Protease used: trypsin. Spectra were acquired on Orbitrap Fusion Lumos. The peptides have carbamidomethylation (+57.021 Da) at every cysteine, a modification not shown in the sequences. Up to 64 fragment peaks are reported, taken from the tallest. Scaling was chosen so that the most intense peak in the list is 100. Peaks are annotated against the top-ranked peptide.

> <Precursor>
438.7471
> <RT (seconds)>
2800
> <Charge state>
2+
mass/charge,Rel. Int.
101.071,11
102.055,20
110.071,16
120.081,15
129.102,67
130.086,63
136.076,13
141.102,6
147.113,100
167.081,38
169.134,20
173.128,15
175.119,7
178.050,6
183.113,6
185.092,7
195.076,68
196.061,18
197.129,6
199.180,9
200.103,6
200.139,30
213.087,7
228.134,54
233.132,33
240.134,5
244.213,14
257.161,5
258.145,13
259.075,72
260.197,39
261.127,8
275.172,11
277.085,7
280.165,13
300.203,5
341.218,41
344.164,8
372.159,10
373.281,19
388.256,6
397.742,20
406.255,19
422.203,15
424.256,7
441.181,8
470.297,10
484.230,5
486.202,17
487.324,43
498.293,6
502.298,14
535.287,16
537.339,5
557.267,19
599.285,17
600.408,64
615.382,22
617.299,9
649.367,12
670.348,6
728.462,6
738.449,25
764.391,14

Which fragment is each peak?
147.113: y1 +K, 260.197: y2 +I, 373.281: y3 +L, 487.324: y4 +N, 600.408: y5 +I, 277.085: b2 +EM(ox), 617.299: b5 +INL, 129.102: y1-H2O, 130.086: y1-NH3, 470.297: y4-NH3, 213.087: b2-CH4SO, 259.075: b2-H2O, 372.159: b3-H2O, 486.202: b4-H2O, 599.285: b5-H2O, 102.055: a1, 341.218: int. INL

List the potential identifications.
EM(ox)INLIK
Estimated confidence: secure, 98%
Apparently also in the isolation window: M(ox)LLNLQK (2+), giving 261.127: b2, 275.172: y2, 388.256: y3, 502.298: y4, 615.382: y5, 728.462: y6